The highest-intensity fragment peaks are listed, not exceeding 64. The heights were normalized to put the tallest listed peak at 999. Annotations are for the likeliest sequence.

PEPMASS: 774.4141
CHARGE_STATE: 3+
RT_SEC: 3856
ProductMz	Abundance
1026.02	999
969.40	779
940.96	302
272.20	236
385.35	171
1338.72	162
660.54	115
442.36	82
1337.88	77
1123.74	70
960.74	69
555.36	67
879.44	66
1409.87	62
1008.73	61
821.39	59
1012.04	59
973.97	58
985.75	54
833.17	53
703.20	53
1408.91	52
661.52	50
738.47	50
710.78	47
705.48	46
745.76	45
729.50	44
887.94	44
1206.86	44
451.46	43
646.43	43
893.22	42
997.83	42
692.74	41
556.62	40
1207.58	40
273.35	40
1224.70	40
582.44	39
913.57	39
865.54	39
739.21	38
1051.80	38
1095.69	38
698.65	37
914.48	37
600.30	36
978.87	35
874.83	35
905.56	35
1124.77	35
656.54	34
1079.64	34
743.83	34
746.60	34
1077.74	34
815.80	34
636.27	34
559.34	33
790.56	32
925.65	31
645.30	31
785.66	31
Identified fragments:
* 272.20 = y2
* 385.35 = y3
* 442.36 = y4
* 555.36 = y5
* 660.54 = b9-H2O^2
* 790.56 = b4
* 905.56 = b5
* 913.57 = y8
* 940.96 = b14^2
* 969.40 = b15^2
* 1026.02 = b16^2
* 1123.74 = b7
* 1124.77 = b7 13C
* 1224.70 = b8
* 1337.88 = b9
* 1408.91 = b10
Top candidate: [iTRAQ8plex]-ENLEDAFTIAETQLGIPR (very high)
Formula: C95[13C]7H165N26[15N]O34
Theoretical neutral mass: 2320.2217 Da
Explained intensity: 59%
Backbone bonds with an ion: 10 of 17
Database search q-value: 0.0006
Neutral mass: 2320.220 Da
Order not shown by the fragments: E1-E4, A6-F7, E11-Q13, P17-R18

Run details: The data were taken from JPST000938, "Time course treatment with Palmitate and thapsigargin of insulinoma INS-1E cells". Sample origin: Rattus rattus. Sample conditions: material: INS-1E insulinoma cells; strain: INS-1E. enzyme=trypsin. Fragment spectra were generated by CID and measured on LTQ Orbitrap Velos. Fragment m/z values are accurate only to about 0.5.